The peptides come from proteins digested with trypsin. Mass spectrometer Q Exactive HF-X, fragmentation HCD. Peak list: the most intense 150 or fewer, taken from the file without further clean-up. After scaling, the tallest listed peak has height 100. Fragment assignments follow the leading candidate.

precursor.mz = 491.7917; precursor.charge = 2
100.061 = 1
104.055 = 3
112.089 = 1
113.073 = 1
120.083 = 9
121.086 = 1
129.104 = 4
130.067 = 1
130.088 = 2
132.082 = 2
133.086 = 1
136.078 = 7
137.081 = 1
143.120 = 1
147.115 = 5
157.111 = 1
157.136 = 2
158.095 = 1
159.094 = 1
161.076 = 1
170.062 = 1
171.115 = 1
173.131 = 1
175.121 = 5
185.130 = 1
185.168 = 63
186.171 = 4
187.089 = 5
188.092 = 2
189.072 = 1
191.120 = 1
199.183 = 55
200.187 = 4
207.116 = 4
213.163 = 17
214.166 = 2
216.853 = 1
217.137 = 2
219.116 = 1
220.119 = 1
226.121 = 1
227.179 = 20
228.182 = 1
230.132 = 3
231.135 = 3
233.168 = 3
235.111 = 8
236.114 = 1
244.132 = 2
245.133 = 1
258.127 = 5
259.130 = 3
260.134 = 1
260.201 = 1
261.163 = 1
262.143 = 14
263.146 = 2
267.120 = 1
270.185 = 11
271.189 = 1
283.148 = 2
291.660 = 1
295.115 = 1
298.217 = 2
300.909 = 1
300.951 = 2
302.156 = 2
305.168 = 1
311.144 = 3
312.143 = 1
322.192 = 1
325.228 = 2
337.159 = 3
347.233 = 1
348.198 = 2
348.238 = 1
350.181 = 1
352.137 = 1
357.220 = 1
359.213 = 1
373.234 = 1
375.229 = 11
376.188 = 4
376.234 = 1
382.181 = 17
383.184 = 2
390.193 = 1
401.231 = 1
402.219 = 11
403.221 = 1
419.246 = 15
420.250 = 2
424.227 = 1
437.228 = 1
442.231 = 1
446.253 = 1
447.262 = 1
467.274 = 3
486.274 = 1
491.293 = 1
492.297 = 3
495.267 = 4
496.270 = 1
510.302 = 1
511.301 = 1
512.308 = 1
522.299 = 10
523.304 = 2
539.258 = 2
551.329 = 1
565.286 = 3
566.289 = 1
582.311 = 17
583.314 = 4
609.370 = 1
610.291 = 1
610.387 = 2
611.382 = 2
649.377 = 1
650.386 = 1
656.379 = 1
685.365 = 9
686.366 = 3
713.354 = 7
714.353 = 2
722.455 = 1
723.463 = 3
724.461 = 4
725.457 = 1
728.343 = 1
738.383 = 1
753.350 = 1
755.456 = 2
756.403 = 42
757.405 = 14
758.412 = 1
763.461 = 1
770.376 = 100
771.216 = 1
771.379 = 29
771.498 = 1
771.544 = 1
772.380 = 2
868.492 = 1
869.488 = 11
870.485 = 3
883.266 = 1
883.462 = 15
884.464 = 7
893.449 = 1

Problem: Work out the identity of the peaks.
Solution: 120.083 -> imm. F, 121.086 -> imm. F 13C, 129.104 -> y1-H2O, 130.088 -> y1-NH3, 136.078 -> imm. Y, 137.081 -> imm. Y 13C, 147.115 -> y1, 199.183 -> a2, 200.187 -> a2 13C, 227.179 -> b2, 228.182 -> b2 13C, 244.132 -> y2-H2O, 262.143 -> y2, 263.146 -> y2 13C, 298.217 -> b3, 348.198 -> internal LAY, 357.220 -> y3-H2O, 375.229 -> y3, 376.234 -> y3 13C, 382.181 -> internal AYF, 383.184 -> internal AYF 13C, 424.227 -> internal YFI, 495.267 -> internal LAYF, 496.270 -> internal LAYF 13C, 522.299 -> y4, 523.304 -> y4 13C, 539.258 -> internal YFID, 685.365 -> y5, 686.366 -> y5 13C, 756.403 -> y6, 757.405 -> y6 13C, 758.412 -> y6 13C2, 869.488 -> y7, 870.485 -> y7 13C

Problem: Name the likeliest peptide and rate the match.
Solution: {"LLAYFIDK": 0.99}
Further peaks fit a co-eluting peptide: VLGMYPFR (2+, m/z 491.77): 175.121 -> y1, 213.163 -> b2, 270.185 -> b3, 322.192 -> y2, 419.246 -> y3, 582.311 -> y4, 713.354 -> y5, 770.376 -> y6, 883.462 -> y7